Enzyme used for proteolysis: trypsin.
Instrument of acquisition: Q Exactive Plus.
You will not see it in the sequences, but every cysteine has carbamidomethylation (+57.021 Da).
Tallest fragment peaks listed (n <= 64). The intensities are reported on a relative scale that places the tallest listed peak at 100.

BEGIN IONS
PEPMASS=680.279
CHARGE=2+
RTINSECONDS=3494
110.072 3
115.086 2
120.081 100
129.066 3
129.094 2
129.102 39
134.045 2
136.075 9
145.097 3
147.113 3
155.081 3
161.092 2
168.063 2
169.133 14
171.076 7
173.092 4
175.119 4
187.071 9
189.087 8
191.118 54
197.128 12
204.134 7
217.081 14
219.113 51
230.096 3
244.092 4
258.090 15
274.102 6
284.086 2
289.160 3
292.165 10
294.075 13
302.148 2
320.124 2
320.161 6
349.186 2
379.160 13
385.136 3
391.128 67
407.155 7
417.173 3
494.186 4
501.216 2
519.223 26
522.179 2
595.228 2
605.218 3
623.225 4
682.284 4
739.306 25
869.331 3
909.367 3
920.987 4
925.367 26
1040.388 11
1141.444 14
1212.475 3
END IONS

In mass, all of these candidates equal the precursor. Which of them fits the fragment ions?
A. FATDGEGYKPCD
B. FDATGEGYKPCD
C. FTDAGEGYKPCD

Answer: A

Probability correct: 99%
Marked peaks:
immonium F	120.081
y1	134.045
immonium Y	136.075
int AT-CO	145.097
int AT-H2O	155.081
int AT	173.092
int GE	187.071
int TD-CO	189.087
a2	191.118
int TD	217.081
b2	219.113
int PC-CO	230.096
int GEG	244.092
int PC	258.090
int TDG	274.102
a3	292.165
y2	294.075
b3-H2O	302.148
b3	320.161
int GYK	349.186
y3	391.128
int GEGY	407.155
b4-H2O	417.173
y4-H2O	501.216
y4	519.223
y5	682.284
y6	739.306
y8	925.367
y9	1040.388
y10	1141.444
y11	1212.475